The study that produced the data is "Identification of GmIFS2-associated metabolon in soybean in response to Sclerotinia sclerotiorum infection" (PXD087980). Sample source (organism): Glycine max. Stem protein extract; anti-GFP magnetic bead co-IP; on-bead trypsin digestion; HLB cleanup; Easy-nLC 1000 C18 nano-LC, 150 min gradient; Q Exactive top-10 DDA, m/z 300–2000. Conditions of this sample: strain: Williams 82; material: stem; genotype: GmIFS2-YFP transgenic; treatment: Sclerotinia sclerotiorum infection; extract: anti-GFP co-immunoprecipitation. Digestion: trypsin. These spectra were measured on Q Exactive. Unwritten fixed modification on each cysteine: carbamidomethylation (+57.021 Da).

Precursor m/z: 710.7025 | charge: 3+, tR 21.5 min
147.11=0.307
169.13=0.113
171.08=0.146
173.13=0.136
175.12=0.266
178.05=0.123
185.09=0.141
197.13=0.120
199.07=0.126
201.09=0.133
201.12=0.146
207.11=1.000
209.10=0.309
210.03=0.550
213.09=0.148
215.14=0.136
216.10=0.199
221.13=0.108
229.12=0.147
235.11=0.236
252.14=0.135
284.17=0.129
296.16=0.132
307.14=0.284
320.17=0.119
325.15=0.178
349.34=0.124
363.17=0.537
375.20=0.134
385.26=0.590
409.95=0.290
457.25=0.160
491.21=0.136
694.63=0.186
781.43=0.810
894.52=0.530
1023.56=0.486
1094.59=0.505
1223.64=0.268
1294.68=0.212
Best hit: AYQLASTTAEAELASTHPIR
Confidence: 99%
Lower-ranked matches: none found
PTMs: none | Theoretical neutral mass: 2129.0753 Da | Cleavages seen: 9 of 19 | Residues whose order the peaks leave open: A1-Y2, L4-T8, E10-A11, A14-H17, P18-I19
Annotation:
175.12 y(1)
385.26 y(3)
781.43 y(7)
894.52 y(8)
1023.56 y(9)
1223.64 y(11)
1294.68 y(12)
235.11 b(2)
363.17 b(3)
207.11 a(2)
201.09 internal AE